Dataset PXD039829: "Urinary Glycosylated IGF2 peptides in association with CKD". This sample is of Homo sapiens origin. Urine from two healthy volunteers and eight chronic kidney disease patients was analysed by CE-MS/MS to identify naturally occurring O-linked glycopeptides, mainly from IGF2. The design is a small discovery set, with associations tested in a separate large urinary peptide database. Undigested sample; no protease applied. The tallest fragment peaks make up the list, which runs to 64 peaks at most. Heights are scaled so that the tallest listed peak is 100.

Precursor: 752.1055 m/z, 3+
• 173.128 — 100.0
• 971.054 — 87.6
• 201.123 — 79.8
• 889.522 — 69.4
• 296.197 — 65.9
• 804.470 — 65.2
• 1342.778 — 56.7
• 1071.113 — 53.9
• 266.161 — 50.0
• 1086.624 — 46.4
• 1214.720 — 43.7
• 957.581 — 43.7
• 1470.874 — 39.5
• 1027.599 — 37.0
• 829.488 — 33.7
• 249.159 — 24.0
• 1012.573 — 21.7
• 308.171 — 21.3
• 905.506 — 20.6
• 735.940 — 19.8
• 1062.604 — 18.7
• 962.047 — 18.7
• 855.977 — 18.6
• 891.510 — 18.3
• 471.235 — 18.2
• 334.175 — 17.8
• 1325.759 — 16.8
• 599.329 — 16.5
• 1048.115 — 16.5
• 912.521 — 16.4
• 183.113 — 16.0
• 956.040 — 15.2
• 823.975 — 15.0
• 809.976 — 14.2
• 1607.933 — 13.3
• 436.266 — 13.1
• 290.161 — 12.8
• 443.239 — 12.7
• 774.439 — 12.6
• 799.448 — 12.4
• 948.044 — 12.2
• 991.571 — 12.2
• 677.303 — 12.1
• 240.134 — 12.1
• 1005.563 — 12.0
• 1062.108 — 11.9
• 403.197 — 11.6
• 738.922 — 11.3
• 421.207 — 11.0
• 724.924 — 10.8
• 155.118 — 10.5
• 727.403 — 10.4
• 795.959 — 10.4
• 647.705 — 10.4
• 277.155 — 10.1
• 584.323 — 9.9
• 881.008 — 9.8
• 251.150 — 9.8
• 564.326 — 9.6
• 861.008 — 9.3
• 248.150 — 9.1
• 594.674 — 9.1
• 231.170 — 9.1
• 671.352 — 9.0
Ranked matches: {"LSLYGIHKQKEKSRLQGGVL": "99%"}
Mass error: -0.5 ppm; Bonds covered: 14 of 19; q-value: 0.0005; From protein: Prostatic acid phosphatase (ACP3, P15309); Residues: 244-263; Neutral mass: 2253.295 Da; Order not fixed by the main ion series: S13-G18
Annotated peaks:
• 173.128 — 100.0 "a2"
• 971.054 — 87.6 "y17++"
• 201.123 — 79.8 "b2"
• 889.522 — 69.4 "y16++"
• 296.197 — 65.9 "b3-H2O"
• 804.470 — 65.2 "y14++"
• 1342.778 — 56.7 "y12"
• 1071.113 — 53.9 "y19++"
• 266.161 — 50.0 "int HK"
• 1086.624 — 46.4 "y10"
• 1214.720 — 43.7 "y11"
• 957.581 — 43.7 "y9"
• 1470.874 — 39.5 "y13"
• 1027.599 — 37.0 "y18++"
• 829.488 — 33.7 "y8"
• 249.159 — 24.0 "int LY-CO"
• 1012.573 — 21.7 "b18++"
• 308.171 — 21.3 "int GIH"
• 905.506 — 20.6 "unknown"
• 735.940 — 19.8 "y13++"
• 1062.604 — 18.7 "y19-NH3++"
• 962.047 — 18.7 "y17-H2O++"
• 855.977 — 18.6 "unknown"
• 891.510 — 18.3 "unknown"
• 471.235 — 18.2 "int YGIH"
• 334.175 — 17.8 "int LYG"
• 1325.759 — 16.8 "y12-NH3"
• 599.329 — 16.5 "unknown"
• 1048.115 — 16.5 "unknown"
• 912.521 — 16.4 "b8"
• 183.113 — 16.0 "b2-H2O"
• 956.040 — 15.2 "unknown"
• 823.975 — 15.0 "unknown"
• 809.976 — 14.2 "unknown"
• 1607.933 — 13.3 "y14"
• 436.266 — 13.1 "int GIHK"
• 290.161 — 12.8 "unknown"
• 443.239 — 12.7 "unknown"
• 774.439 — 12.6 "unknown"
• 799.448 — 12.4 "unknown"
• 948.044 — 12.2 "unknown"
• 991.571 — 12.2 "unknown"
• 677.303 — 12.1 "unknown"
• 240.134 — 12.1 "unknown"
• 1005.563 — 12.0 "unknown"
• 1062.108 — 11.9 "b19++"
• 403.197 — 11.6 "unknown"
• 738.922 — 11.3 "unknown"
• 421.207 — 11.0 "int SLYG"
• 724.924 — 10.8 "unknown"
• 155.118 — 10.5 "unknown"
• 727.403 — 10.4 "unknown"
• 795.959 — 10.4 "y14-NH3++"
• 647.705 — 10.4 "y17+++"
• 277.155 — 10.1 "int LY"
• 584.323 — 9.9 "unknown"
• 881.008 — 9.8 "y16-NH3++"
• 251.150 — 9.8 "int IH"
• 564.326 — 9.6 "unknown"
• 861.008 — 9.3 "y15++"
• 248.150 — 9.1 "unknown"
• 594.674 — 9.1 "unknown"
• 231.170 — 9.1 "y2"
• 671.352 — 9.0 "unknown"